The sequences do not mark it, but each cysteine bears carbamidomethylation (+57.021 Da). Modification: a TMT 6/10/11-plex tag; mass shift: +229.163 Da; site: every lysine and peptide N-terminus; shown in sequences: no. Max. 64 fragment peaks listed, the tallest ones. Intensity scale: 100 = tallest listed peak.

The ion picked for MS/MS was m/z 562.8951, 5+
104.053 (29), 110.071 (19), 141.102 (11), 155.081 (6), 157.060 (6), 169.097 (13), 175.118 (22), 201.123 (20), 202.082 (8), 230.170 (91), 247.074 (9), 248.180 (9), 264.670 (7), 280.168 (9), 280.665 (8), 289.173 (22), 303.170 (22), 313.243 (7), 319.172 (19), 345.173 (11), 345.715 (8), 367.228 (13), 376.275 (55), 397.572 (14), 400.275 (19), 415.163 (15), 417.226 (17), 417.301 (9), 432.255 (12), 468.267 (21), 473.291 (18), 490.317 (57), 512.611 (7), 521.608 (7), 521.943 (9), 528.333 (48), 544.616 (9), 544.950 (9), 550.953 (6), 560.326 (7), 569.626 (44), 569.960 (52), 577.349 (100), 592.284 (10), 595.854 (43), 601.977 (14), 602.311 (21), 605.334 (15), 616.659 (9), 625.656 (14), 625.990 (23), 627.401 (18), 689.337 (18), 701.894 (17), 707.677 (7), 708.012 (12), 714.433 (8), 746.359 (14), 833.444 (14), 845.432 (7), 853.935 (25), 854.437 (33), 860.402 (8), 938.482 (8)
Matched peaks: {"y1": 376.28, "y2": 490.32, "y3": 577.35, "b1": 367.23, "b3": 605.33, "b3^2+": 303.17, "b5": 833.44, "b5^2+": 417.23, "b6^2+": 595.85, "b6^3+": 397.57, "b8^2+": 701.89, "b8^3+": 468.27, "b9^3+": 521.61, "b11^2+": 853.94, "b11^3+": 569.63, "b12^3+": 601.98, "b13^3+": 625.66, "b15^3+": 707.68, "y2-17": 473.29, "y3-17": 560.33, "y3-17^2+": 280.67, "internal PA-28": 141.10, "internal GP": 155.08, "internal PA": 169.10, "internal IS": 201.12, "internal SN": 202.08, "internal MD": 247.07, "internal PAMD": 415.16, "imm M": 104.05, "imm H": 110.07, "whole tag": 230.17, "b9^3+ isotope": 521.94, "b11^3+ isotope": 569.96, "b12^3+ isotope": 602.31, "b13^3+ isotope": 625.99, "b15^3+ isotope": 708.01, "b11^2+ isotope": 854.44}
Matches:
#1 HTHIDKPDCSGPAMDISNK (0.99)
Modified residues: only the fixed ones
Backbone bonds with an ion: 13 of 18
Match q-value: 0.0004
From protein: Transmembrane 9 superfamily member 2 (Tm9sf2, P58021)
Position in protein: 241-259
Species: Mus musculus
Order taken from the database: T2-H3, I4-D5, P7-D8, S10-G11, M14-D15

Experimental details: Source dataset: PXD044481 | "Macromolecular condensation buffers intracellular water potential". The sample was obtained from Mus musculus. Recorded for this sample: material: primary lung fibroblasts; tmt channels: control, hypoosmotic, hyperosmotic, low temperature, high temperature (duplicates) mixed in one run. The enzyme used for digestion was trypsin. Instrument = Q Exactive; fragmentation = HCD.